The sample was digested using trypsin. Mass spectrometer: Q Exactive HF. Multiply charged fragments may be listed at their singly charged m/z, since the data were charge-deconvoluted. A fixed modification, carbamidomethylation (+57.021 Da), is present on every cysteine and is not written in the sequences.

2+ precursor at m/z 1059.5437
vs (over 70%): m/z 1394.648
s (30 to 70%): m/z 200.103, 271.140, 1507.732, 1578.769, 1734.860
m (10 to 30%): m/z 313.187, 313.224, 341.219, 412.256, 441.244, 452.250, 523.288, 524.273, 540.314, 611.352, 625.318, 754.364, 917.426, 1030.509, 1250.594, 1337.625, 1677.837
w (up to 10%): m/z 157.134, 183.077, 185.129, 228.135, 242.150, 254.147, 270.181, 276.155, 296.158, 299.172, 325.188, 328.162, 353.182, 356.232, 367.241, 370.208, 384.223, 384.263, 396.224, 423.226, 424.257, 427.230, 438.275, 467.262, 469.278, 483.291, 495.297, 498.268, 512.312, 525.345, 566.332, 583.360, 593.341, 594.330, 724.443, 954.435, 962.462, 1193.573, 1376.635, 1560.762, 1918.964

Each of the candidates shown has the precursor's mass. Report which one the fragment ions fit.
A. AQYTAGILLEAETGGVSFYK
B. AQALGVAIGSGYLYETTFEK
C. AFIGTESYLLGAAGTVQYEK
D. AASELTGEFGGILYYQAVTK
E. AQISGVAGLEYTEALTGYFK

B, which is AQALGVAIGSGYLYETTFEK.

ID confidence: 0.99
Marked peaks: int. AL-CO 157.134, b2-NH3 183.077, int. AL 185.129, b2 200.103, int. GVA 228.135, int. ALG 242.150, int. LGV 270.181, b3 271.140, y2 276.155, int. QAL 313.187, int. ALGV 341.219, a4 356.232, int. QALG 370.208, b4 384.223, y3 423.226, b5 441.244, b6-NH3 523.288, y4 524.273, b6 540.314, a7 583.360, b7-H2O 593.341, b7-NH3 594.330, b7 611.352, y5 625.318, y6 754.364, y7 917.426, y8 1030.509, y9 1193.573, y10 1250.594, y11 1337.625, y12-H2O 1376.635, y12 1394.648, y13 1507.732, y14-H2O 1560.762, y14 1578.769, y15 1677.837, y16 1734.860, y18 1918.964